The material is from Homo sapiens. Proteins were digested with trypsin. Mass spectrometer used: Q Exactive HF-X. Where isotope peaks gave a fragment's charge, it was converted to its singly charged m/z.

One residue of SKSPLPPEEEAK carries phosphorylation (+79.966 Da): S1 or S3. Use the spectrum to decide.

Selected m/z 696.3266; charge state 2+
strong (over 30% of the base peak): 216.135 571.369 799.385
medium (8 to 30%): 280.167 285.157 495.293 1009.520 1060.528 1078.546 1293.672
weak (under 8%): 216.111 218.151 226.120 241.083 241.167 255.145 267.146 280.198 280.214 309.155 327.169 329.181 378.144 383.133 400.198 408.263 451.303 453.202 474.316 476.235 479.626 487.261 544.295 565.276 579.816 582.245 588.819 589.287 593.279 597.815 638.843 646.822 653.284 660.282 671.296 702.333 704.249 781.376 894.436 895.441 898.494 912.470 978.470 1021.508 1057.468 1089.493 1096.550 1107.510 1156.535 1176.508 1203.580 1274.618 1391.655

The site that agrees with b2 at 216.135 and y10 at 1176.508 is S3 and not S1. The modification is assigned to S3: SKS(+79.97)PLPPEEEAK.

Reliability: 95%
Fragment annotation: 216.135 [b2], 218.151 [y2], 285.157 [b3-H3PO4], 329.181 [y3-H2O], 378.144 [internal S(+79.97)PL], 383.133 [b3], 400.198 [y7^2+], 453.202 [internal PPEE], 476.235 [y4], 495.293 [b5-H3PO4], 582.245 [internal PPEEE], 653.284 [internal PPEEEA], 702.333 [y6], 781.376 [y7-H2O], 799.385 [y7], 895.441 [y8-NH3], 912.470 [y8], 1009.520 [y9], 1078.546 [y10-H3PO4], 1176.508 [y10], 1391.655 [precursor]